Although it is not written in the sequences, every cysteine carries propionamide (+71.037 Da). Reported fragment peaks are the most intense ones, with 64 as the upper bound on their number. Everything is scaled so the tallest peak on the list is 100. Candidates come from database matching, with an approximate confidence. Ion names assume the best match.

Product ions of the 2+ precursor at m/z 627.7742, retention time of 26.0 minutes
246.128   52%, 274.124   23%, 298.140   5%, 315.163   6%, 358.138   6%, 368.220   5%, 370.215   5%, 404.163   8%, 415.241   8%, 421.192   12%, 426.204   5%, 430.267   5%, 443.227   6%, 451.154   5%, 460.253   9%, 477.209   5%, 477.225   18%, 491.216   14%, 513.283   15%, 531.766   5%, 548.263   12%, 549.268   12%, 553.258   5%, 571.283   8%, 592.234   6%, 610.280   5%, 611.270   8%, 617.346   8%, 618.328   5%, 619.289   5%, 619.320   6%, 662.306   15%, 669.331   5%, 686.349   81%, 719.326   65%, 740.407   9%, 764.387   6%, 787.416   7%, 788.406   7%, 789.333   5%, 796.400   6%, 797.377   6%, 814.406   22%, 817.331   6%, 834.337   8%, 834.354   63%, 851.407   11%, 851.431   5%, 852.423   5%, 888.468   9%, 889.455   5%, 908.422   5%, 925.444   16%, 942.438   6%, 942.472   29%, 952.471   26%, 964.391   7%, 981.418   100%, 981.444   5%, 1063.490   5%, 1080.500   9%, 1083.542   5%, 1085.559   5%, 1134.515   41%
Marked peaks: 246.128 is a2 | 274.124 is b2 | 358.138 is int(N[Deamidated]GNA) | 421.192 is b3 | 477.225 is y4 | 491.216 is y9 2+ | 548.263 is y5 | 662.306 is y6 | 719.326 is y7 | 817.331 is b8-H2O | 834.354 is y8 | 964.391 is y9-NH3 | 981.418 is y9 | 1080.500 is y10
Best candidate: CVFN[Deamidated]GNAGACR [almost certain]
Share of listed intensity explained: 45% | Backbone bonds with an ion: 7 of 10 | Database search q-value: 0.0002 | Stretches of unproven order: G8-R11

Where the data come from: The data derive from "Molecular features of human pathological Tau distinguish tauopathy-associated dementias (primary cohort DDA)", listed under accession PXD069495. The analysed material came from Homo sapiens. Sample conditions: material: cerebral cortex; clinical group: chronic traumatic encephalopathy; extract: sarkosyl-insoluble fraction. The digest was prepared with trypsin. The mass spectrometer used for acquisition was timsTOF Pro.